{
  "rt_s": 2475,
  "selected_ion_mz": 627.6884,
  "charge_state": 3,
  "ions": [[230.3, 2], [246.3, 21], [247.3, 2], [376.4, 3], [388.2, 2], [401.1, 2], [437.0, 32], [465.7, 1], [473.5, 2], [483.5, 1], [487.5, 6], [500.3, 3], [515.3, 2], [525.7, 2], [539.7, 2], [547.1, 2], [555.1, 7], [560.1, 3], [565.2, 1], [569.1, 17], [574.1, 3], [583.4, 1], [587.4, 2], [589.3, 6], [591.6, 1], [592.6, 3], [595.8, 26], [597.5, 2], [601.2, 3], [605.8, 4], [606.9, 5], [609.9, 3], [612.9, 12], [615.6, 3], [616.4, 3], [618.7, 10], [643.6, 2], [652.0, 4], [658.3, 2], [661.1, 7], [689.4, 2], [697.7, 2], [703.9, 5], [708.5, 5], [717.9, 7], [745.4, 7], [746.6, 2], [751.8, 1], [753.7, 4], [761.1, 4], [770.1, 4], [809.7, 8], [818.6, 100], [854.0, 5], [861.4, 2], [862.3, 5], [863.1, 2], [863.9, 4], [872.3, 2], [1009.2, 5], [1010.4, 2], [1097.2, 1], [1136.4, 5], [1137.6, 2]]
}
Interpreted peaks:
y2	246.3
y7	745.4
y9	1009.2
b4	872.3
b4++	437.0
b6	1136.4
b6++	569.1
b10++	761.1
b11++	818.6
b12++	854.0
y9 isotope	1010.4
Proposed sequence: (+229.16)-K(+229.16)LGDTYPSISN(+0.98)AR (prob. 0.98)
Formula: C77[13C]8H139N19[15N]2O26 | Theoretical neutral mass: 1880.0409 Da | Precursor error: +1.3 ppm | Explained intensity: 50% | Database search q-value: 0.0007 | From protein: Aminopeptidase B (RNPEP, Q9H4A4) | Location: 555-567 | Taxon: Homo sapiens | Observed mass: 1880.043 Da | Residues whose order the peaks leave open: K1-D4, T5-Y6, P7-S10

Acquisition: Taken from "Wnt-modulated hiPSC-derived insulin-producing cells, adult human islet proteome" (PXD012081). Sample from Homo sapiens. Sample details: run type: fraction series; material: hiPSC-derived pancreatic endocrine cells and adult pancreatic islets (mixed in TMT pool); extract: basic pH reversed-phase peptide fraction. Proteins were digested with trypsin. Fragmentation: CID; instrument: Orbitrap Fusion. Fragment m/z values are accurate only to about 0.5.